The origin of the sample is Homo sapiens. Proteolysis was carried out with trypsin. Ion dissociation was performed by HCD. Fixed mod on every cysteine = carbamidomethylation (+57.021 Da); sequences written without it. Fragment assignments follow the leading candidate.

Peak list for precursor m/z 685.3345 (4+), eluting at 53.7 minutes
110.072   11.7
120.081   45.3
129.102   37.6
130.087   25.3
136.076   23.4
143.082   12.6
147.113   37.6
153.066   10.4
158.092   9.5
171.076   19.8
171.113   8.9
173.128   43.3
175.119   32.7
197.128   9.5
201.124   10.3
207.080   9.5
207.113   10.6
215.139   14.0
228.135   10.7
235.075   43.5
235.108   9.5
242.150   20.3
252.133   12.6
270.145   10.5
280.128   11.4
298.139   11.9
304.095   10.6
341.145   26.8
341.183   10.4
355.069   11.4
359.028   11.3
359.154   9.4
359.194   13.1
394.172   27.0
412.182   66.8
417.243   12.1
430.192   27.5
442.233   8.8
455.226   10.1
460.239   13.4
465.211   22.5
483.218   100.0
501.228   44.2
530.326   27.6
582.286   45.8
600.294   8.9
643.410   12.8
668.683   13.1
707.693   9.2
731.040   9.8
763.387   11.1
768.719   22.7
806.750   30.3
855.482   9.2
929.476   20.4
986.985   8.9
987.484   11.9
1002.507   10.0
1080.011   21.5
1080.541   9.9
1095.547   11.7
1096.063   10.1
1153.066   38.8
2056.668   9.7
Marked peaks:
| m/z | ion |
|---|---|
| 147.113 | y_1+ +K |
| 359.194 | y_3+ +PD |
| 460.239 | y_4+ +T |
| 1002.507 | y_16++ |
| 668.683 | y_16+++ |
| 1095.547 | y_18++ +AD |
| 768.719 | y_19+++ +N |
| 235.075 | b_2+ +M[Oxidation]S |
| 129.102 | y_1-H2O+ |
| 130.087 | y_1-NH3+ |
| 341.183 | y_3-H2O+ |
| 442.233 | y_4-H2O+ |
| 171.076 | b_2-CH4SO+ |
| 304.095 | b_3-H2O+ |
| 207.080 | a_2+ |
| 120.081 | immonium F |
| 136.076 | immonium Y |
Proposed peptide: M[Oxidation]SSINADFAFNLYRRFTVETPDK (confidence 90%)
Molecular formula: C122H184N32O38S; Calculated monoisotopic mass: 2737.3170 Da; Matched intensity: 28%; Bonds covered: 7 of 22; Protein: Thyroxine-binding globulin (SERPINA7, P05543); Precursor neutral mass: 2737.309 Da; Residues whose order the peaks leave open: M1-S2, S3-I4, A6-D7, F8-E19, P21-D22